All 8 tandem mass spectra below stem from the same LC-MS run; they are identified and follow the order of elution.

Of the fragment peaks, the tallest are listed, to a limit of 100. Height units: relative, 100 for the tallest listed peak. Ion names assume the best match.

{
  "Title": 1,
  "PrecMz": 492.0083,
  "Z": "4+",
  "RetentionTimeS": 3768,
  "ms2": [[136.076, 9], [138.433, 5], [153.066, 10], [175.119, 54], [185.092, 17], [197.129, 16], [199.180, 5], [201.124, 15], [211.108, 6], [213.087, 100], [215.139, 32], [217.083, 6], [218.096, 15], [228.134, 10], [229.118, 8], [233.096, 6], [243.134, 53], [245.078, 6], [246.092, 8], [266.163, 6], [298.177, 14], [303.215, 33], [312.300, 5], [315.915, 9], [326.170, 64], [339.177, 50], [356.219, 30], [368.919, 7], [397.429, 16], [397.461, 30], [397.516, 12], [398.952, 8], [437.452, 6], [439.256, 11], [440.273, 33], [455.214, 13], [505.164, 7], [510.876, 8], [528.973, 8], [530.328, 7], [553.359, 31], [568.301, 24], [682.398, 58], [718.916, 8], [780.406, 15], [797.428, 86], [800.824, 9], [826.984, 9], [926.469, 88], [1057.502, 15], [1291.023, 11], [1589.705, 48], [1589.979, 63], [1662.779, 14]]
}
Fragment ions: 175.119 = y1 +R; 303.215 = y2 +K; 440.273 = y3 +H; 553.359 = y4 +L; 682.398 = y5 +E; 228.134 = y5(3+); 797.428 = y6 +D; 926.469 = y7 +E; 1057.502 = y8 +M; 243.134 = b2 +EL; 356.219 = b3 +I; 568.301 = b5 +PD; 780.406 = y6-NH3; 215.139 = a2; 185.092 = int(PD-CO); 201.124 = int(DI-CO); 213.087 = int(PD); 217.083 = int(ED-CO); 218.096 = int(NM-CO); 229.118 = int(DI); 245.078 = int(ED); 246.092 = int(NM); 266.163 = int(HK); 326.170 = int(IPD); 439.256 = int(LIPD); 505.164 = int(MEDE)
Proposed peptides:
1. ELIPDILNMEDELHKR	99%
Molecular formula: C85H141N23O28S; Precursor error: +0.2 ppm; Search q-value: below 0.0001

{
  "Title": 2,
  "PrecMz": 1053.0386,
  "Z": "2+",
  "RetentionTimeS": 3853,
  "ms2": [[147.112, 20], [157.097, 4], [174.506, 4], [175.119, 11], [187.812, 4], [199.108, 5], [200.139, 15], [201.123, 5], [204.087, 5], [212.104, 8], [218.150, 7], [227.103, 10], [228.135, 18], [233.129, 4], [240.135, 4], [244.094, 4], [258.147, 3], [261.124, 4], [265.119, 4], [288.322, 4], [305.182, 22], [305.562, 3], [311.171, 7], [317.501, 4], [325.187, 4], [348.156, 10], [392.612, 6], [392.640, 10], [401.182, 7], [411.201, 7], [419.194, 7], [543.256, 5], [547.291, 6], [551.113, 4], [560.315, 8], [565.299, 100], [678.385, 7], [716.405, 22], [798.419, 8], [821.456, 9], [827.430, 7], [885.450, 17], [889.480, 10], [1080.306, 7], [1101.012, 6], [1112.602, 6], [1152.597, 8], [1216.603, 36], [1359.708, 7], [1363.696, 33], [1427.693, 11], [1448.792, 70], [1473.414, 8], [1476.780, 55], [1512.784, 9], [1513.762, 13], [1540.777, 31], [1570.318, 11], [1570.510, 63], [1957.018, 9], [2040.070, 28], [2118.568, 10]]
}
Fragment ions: 147.112 = y1 +K; 218.150 = y2 +A; 305.182 = y3 +S; 565.299 = y5 +PY; 678.385 = y6 +L; 889.480 = y8 +PN; 798.419 = b6; 885.450 = b7 +S; 1216.603 = b10 +PFS; 1427.693 = b12 +PN; 1540.777 = b13 +L; 200.139 = y2-H2O; 201.123 = y2-NH3; 547.291 = y5-H2O; 411.201 = b3-CH4SO; 821.456 = b7-CH4SO; 1363.696 = b12-CH4SO; 1476.780 = b13-CH4SO; 1512.784 = a13; 325.187 = int(PNL); 348.156 = int(PYS); 419.194 = int(SPFS); 543.256 = int(PFSPN)
Proposed peptides:
1. (ac)-M(ox)ERPLLSPFSPNLPYSAK	90%
Molecular formula: C96H149N23O28S; Precursor error: -1.7 ppm; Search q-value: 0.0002

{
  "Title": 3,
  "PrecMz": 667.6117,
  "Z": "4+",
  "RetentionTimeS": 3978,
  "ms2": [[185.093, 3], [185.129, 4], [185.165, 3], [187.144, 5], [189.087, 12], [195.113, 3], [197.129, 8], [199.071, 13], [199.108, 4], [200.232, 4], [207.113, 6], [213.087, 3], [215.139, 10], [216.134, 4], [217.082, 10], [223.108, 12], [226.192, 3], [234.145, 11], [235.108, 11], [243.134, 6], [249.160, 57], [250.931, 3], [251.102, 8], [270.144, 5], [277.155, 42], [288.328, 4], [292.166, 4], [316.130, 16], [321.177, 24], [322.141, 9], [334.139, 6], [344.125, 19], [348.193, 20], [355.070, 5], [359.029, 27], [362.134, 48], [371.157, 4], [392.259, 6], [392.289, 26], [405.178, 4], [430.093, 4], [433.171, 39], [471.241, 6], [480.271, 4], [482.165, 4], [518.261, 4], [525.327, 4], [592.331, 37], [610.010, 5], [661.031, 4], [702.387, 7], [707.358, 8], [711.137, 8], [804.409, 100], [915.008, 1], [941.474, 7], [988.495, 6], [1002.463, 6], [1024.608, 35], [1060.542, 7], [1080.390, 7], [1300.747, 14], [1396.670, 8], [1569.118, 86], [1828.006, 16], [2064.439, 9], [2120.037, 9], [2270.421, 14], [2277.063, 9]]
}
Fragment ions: 234.145 = y2 +SK; 321.177 = y3 +S; 592.331 = y6 +TGI; 707.358 = y7 +D; 804.409 = y8 +P; 941.474 = y9 +H; 471.241 = y9(2+); 1828.006 = y16; 610.010 = y16(3+); 217.082 = b2 +ES; 216.134 = y2-H2O; 199.071 = b2-H2O; 362.134 = b3-H2O; 433.171 = b4-H2O; 189.087 = a2; 322.141 = int(SYA); 348.193 = int(YAI); 371.157 = int(PDTG)
Proposed peptides:
1. ESYAIYIYKVLRQVHPDTGISSK	90%
Molecular formula: C122H191N31O36; Precursor error: +4.1 ppm; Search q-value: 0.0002

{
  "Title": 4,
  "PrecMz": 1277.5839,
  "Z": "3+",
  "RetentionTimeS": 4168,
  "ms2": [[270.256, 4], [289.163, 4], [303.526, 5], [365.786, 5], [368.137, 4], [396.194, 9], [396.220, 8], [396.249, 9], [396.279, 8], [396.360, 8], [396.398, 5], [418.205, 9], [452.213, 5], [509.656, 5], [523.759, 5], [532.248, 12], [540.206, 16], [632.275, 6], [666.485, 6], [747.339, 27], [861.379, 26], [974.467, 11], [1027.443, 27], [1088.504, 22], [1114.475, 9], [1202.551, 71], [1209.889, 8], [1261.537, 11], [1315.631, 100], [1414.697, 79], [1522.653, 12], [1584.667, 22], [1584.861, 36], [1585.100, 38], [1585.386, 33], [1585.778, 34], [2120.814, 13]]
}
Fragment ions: 289.163 = y2 +NR; 418.205 = y3 +E; 532.248 = y4 +N; 747.339 = y6 +SQ; 861.379 = y7 +N; 974.467 = y8 +L; 1088.504 = y9 +N; 1202.551 = y10 +N; 1315.631 = y11 +L; 1414.697 = y12 +V; 540.206 = b5; 1027.443 = b9; 1114.475 = b10 +S; 1261.537 = b11 +F; 1522.653 = b13 +FN
Proposed peptides:
1. HSADEPYNLSFFNYSNDTSNIVLNNLNSQNENR	90%
Molecular formula: C163H240N48O60; Precursor error: +2.5 ppm; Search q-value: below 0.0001

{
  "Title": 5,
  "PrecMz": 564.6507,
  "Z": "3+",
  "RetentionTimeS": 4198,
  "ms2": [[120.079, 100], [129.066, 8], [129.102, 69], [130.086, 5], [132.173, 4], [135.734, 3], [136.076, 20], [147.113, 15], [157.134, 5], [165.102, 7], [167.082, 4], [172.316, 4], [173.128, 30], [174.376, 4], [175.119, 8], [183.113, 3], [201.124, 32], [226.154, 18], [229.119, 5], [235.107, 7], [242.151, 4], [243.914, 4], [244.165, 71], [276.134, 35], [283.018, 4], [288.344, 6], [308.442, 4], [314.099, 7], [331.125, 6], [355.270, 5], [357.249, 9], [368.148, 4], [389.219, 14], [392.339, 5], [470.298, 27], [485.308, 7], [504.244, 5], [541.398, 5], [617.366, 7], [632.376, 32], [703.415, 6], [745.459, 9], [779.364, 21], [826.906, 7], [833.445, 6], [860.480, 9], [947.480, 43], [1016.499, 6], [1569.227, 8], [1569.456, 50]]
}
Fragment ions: 147.113 = y1 +K; 244.165 = y2 +P; 357.249 = y3 +I; 485.308 = y4 +Q; 632.376 = y5 +F; 745.459 = y6 +I; 860.480 = y7 +D; 355.270 = b3 +KLL; 470.298 = b4 +D; 617.366 = b5 +F; 947.480 = b8 +SQD; 129.102 = y1-H2O; 130.086 = y1-NH3; 226.154 = y2-H2O; 201.124 = int(LD-CO); 229.119 = int(LD); 235.107 = int(FS); 242.151 = int(QI); 276.134 = int(FQ); 331.125 = int(SQD); 389.219 = int(IFQ); 504.244 = int(QDIF); 120.079 = immonium F
Proposed peptides:
1. KLLDFSQDIFQIPK	99%
Molecular formula: C80H126N18O22; Precursor error: +0.5 ppm; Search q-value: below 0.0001

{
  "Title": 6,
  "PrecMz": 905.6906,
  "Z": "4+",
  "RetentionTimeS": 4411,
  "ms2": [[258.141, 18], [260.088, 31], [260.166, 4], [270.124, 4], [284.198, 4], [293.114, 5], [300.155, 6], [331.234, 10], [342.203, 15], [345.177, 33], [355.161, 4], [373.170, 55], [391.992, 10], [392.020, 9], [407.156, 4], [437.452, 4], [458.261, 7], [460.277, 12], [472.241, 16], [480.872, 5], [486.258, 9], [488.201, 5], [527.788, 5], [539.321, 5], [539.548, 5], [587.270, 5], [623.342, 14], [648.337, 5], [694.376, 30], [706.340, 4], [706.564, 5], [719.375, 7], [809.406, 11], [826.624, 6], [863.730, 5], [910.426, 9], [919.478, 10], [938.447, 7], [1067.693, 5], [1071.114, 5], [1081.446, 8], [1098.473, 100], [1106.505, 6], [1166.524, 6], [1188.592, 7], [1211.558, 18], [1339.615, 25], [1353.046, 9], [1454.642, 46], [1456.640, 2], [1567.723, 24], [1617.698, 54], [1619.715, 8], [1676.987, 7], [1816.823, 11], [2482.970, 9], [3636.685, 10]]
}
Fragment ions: 331.234 = y3 +LAK; 460.277 = y4 +E; 623.342 = y5 +Y; 694.376 = y6 +A; 809.406 = y7 +D; 938.447 = y8 +E; 1098.473 = y9 +C(cam); 1211.558 = y10 +I; 1339.615 = y11 +Q; 1454.642 = y12 +D; 1617.698 = y13 +Y; 1816.823 = y15 +AK; 1567.723 = y26(2+); 342.203 = b3 +LID; 486.258 = b5 +SG; 1081.446 = y9-NH3; 458.261 = a5; 260.088 = int(DSG); 293.114 = int(YE); 300.155 = int(EVA); 355.161 = int(KDE-H2O); 373.170 = int(KDE); 407.156 = int(YDQ); 472.241 = int(KDEV); 488.201 = int(TEQE)
Proposed peptides:
1. LIDSGIVTEQEFKDEVAKYDQIC(cam)EDAYELAK	90%
Molecular formula: C159H247N37O57S; Precursor error: +1.3 ppm; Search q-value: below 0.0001

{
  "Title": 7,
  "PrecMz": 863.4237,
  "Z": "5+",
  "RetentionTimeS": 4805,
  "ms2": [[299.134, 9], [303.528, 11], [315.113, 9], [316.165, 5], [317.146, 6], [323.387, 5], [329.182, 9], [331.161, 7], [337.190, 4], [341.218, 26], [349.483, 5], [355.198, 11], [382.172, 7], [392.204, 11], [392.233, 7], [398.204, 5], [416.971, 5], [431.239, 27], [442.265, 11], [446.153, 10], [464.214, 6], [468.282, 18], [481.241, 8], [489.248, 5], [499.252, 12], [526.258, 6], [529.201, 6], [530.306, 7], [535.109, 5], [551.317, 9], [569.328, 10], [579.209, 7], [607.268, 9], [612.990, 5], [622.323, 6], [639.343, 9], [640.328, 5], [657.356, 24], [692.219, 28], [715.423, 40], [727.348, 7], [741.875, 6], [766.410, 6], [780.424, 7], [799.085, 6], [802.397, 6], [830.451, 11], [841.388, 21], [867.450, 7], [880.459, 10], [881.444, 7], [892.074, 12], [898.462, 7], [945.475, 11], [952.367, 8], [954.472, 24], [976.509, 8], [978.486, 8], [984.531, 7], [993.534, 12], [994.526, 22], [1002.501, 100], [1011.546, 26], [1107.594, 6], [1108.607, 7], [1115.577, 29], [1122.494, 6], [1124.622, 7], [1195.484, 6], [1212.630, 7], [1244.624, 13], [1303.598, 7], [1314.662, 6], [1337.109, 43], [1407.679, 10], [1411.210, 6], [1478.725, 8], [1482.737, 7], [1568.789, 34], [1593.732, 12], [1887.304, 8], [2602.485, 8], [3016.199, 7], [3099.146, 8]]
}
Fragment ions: 431.239 = y3 +HFK; 530.306 = y4 +V; 715.423 = y6 +GK; 830.451 = y7 +D; 945.475 = y8 +D; 1002.501 = y9 +G; 1115.577 = y10 +L; 1244.624 = y11 +E; 1407.679 = y12 +Y; 1478.725 = y13 +A; 1337.109 = y23(2+); 341.218 = b3 +INL; 442.265 = b4 +T; 657.356 = b6 +NT; 898.462 = b9 +PGS; 1011.546 = b10 +L; 1124.622 = b11 +I; 639.343 = b6-H2O; 640.328 = b6-NH3; 880.459 = b9-H2O; 993.534 = b10-H2O; 994.526 = b10-NH3; 1107.594 = b11-NH3; 299.134 = int(TNT-H2O); 315.113 = int(PC(cam)G); 317.146 = int(TNT); 329.182 = int(NLT); 331.161 = int(TQT); 355.198 = int(PGSL); 446.153 = int(PC(cam)GM); 468.282 = int(PGSLI); 569.328 = int(PGSLIT); 692.219 = int(PC(cam)GMMD); 1108.607 = b11-NH3 iso1
Proposed peptides:
1. INLTNTPGSLITQTSVPC(cam)GMMDFLKDAYELGDDGKVHFK	90%
Molecular formula: C189H298N48O61S3; Precursor error: -0.8 ppm; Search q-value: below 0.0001

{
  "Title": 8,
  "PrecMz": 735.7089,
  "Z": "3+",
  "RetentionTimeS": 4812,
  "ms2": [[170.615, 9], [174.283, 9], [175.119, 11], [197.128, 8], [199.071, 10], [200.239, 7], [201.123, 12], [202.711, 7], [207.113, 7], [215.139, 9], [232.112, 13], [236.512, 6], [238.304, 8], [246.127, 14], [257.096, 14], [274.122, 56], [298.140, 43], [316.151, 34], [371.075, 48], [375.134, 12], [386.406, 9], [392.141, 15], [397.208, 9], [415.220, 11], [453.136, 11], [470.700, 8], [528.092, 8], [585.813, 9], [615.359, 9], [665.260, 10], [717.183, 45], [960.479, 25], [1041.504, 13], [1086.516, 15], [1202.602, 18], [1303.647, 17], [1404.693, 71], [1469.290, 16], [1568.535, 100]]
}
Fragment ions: 615.359 = y5; 960.479 = y8 +ESE; 1202.602 = y10 +LE; 1303.647 = y11 +T; 1404.693 = y12 +T; 274.122 = b2 +LC(cam); 201.123 = y2-NH3; 246.127 = a2; 298.140 = int(VDT-H2O); 316.151 = int(VDT); 375.134 = int(C(cam)VD); 415.220 = int(VDTV)
Proposed peptides:
1. LC(cam)VDTVITTLEESEHLFAK	90%
Molecular formula: C97H157N23O33S; Precursor error: +0.6 ppm; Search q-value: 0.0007

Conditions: Sample source (organism): Schistosoma mansoni. Digestion was done with trypsin.